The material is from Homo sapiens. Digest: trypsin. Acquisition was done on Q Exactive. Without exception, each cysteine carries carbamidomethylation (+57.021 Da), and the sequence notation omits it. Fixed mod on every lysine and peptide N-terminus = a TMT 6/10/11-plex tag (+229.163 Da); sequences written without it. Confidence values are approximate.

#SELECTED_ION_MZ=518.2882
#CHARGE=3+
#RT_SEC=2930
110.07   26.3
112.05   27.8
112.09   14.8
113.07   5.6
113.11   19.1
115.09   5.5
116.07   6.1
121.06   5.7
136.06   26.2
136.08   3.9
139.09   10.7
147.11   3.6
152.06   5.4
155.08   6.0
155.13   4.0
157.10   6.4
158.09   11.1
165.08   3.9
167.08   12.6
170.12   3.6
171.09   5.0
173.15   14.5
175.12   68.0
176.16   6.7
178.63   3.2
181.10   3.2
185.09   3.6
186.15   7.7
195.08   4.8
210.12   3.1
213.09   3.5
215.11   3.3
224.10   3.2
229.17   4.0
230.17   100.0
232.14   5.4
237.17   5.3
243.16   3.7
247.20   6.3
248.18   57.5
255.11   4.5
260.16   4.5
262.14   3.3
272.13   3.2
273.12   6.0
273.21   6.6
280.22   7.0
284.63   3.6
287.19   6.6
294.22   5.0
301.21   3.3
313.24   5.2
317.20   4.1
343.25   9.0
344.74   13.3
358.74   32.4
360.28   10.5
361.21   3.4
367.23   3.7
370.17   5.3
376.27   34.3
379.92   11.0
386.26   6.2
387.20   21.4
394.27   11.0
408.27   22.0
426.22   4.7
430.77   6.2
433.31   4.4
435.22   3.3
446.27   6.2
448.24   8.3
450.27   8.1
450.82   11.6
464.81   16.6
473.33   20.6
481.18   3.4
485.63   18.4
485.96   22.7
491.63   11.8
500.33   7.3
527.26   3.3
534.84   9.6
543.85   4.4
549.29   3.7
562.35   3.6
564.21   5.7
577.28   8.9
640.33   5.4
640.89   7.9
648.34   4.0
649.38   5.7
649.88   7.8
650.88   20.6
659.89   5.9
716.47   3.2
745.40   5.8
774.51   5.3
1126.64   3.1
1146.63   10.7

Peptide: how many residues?
Peptide length = 9 residues.

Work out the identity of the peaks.
175.12 = y1 +R, 387.20 = y3 +PD, 294.22 = b1 2+ +K, 716.47 = b2 +E, 358.74 = b2 2+, 408.27 = b3 2+ +V, 464.81 = b4 2+ +L, 500.33 = b5 2+ +A, 158.09 = y1-NH3, 272.13 = y2-H2O, 273.12 = y2-NH3, 370.17 = y3-NH3, 527.26 = y5-H3PO4, 534.84 = b6-H3PO4 2+, 640.89 = b8-H3PO4 2+, 485.63 = p-H3PO4 3+, 112.09 = Imm-R-NH3, 230.17 = cleaved tag, 485.96 = p-H3PO4 3+ isotope

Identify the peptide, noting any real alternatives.
KEVLAS[Phospho]PDR (99%)

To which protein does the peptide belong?
182 kDa tankyrase-1-binding protein (TNKS1BP1, Q9C0C2), residues 173 to 181.

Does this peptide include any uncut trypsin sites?
After K1; 1 in total.